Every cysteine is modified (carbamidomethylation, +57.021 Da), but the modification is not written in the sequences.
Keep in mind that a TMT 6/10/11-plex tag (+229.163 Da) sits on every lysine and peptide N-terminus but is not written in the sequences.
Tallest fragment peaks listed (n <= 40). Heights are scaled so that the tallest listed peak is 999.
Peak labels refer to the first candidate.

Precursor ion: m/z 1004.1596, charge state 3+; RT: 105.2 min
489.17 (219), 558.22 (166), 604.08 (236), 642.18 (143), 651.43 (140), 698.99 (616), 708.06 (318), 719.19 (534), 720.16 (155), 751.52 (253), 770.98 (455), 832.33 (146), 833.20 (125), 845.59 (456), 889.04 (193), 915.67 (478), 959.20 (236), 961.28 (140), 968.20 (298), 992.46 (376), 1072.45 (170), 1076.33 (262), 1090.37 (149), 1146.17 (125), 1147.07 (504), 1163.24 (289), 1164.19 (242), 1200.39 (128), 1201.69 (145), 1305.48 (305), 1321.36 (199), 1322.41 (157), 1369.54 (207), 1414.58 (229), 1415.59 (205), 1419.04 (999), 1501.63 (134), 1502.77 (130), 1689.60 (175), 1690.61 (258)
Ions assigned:
489.17: y4
604.08: y5 +D
719.19: y6 +D
832.33: y7 +L
961.28: y8 +E
1076.33: y9 +D
1163.24: y10 +S
1321.36: y12 +SA
558.22: b3 +QTV
959.20: b6 +SQW
1072.45: b7 +L
1200.39: b8 +Q
1414.58: b10 +TL
1501.63: b11 +S
1689.60: b13 +GM
845.59: b13++
889.04: b14++ +S
968.20: b16++ +AS
1090.37: b18++ +DE
1147.07: b19++ +L
1305.48: b22++ +DDS
1369.54: b23++ +Q
1419.04: b24++ +V
770.98: b12-H2O++
915.67: b15-H2O++
720.16: y6 isotope
1164.19: y10 isotope
1322.41: y12 isotope
1415.59: b10 isotope
1502.77: b11 isotope
Leading candidate: QTVSQWLQTLSGMSASDELDDSQVR
Posterior probability: 99%
Formula: C123[13C]4H205N34[15N]O47S; Calculated monoisotopic mass: 3009.4552 Da; Bond coverage: 18 of 24; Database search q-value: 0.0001; Protein: Vacuolar protein sorting-associated protein 28 homolog (Vps28, Q9D1C8); Precursor neutral mass: 3009.457 Da

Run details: The sample is from Mus musculus. The proteins underwent trypsin digestion. The technique used to fragment the peptides was CID. Fragment tolerance: 0.5 m/z.